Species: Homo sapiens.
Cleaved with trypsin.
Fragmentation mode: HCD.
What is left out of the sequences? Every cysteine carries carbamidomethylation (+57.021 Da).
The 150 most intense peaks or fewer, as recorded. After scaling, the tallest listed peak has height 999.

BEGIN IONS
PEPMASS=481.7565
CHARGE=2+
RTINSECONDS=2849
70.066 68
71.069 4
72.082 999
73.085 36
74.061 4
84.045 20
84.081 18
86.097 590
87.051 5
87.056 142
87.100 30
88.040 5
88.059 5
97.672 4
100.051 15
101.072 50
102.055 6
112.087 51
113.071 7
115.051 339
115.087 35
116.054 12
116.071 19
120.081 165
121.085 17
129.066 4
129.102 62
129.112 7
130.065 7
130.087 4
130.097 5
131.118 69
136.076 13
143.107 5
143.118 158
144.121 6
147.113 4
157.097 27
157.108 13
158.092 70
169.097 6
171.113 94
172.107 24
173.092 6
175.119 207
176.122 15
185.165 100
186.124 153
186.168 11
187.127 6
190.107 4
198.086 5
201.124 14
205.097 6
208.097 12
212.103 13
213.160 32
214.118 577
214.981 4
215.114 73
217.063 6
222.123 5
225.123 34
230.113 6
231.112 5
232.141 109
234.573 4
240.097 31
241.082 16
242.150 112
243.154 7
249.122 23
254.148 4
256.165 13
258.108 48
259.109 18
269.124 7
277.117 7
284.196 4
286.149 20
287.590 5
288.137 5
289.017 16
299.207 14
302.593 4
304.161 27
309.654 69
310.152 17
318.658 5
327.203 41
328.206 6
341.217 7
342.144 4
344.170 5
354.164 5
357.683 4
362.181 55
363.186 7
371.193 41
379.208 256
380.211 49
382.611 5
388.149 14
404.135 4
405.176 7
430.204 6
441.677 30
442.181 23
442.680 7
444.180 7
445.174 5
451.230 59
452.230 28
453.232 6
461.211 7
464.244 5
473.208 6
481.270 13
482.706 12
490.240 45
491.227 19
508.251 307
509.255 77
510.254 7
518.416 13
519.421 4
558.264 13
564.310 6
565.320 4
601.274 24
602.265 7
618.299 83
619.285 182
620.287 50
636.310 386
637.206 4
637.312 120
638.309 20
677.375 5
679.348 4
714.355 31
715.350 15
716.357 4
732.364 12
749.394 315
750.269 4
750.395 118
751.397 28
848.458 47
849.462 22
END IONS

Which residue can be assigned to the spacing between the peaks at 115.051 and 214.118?
The gap equals 99.067 and corresponds to valine (V), which has a residue mass of 99.068.

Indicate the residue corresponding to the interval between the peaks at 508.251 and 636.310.
The distance between the peaks is 128.059, which fits the residue mass of glutamine (Q), 128.059.

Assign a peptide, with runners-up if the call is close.
(+43.01)-AVLQEFGR (confident)

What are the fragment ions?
[(72.082, "imm(V)"), (86.097, "imm(L/I)"), (214.118, "b2"), (636.310, "y5"), (115.051, "b1"), (749.394, "y6"), (508.251, "y4"), (379.208, "y3"), (175.119, "y1"), (619.285, "y5-NH3"), (120.081, "imm(F)"), (186.124, "a2"), (87.056, "a1"), (637.312, "y5 M+1"), (750.395, "y6 M+1"), (242.150, "LQ internal"), (232.141, "y2"), (185.165, "VL-CO internal"), (618.299, "y5-H2O"), (509.255, "y4 M+1"), (215.114, "y2-NH3"), (158.092, "y1-NH3"), (309.654, "y5-H2O 2+"), (362.181, "y3-NH3"), (112.087, "imm(R-NH3)"), (101.072, "imm(Q)"), (620.287, "y5-NH3 M+1"), (380.211, "y3 M+1"), (258.108, "QE internal"), (848.458, "y7"), (490.240, "y4-H2O"), (371.193, "LQE internal"), (327.203, "b3"), (73.085, "imm(V) M+1"), (213.160, "VL internal"), (240.097, "QE-H2O internal"), (87.100, "imm(L/I) M+1"), (751.397, "y6 M+2"), (249.122, "EF-CO internal"), (849.462, "y7 M+1"), (84.045, "imm(E-H2O)"), (491.227, "y4-NH3"), (259.109, "EF-H2O internal"), (121.085, "imm(F) M+1"), (310.152, "y5-H2O 2+ M+1"), (176.122, "y1 M+1"), (299.207, "a3"), (157.108, "y1-H2O"), (116.054, "b1 M+1"), (732.364, "y6-NH3"), (186.168, "VL-CO internal M+1"), (129.112, "imm(R)"), (277.117, "EF internal"), (341.217, "VLQ internal"), (243.154, "LQ internal M+1"), (363.186, "y3-NH3 M+1"), (405.176, "QEF internal"), (510.254, "y4 M+2"), (230.113, "QE-CO internal"), (102.055, "imm(E)"), (205.097, "FG internal"), (328.206, "b3 M+1"), (187.127, "a2 M+1"), (318.658, "y5 2+"), (88.059, "a1 M+1")]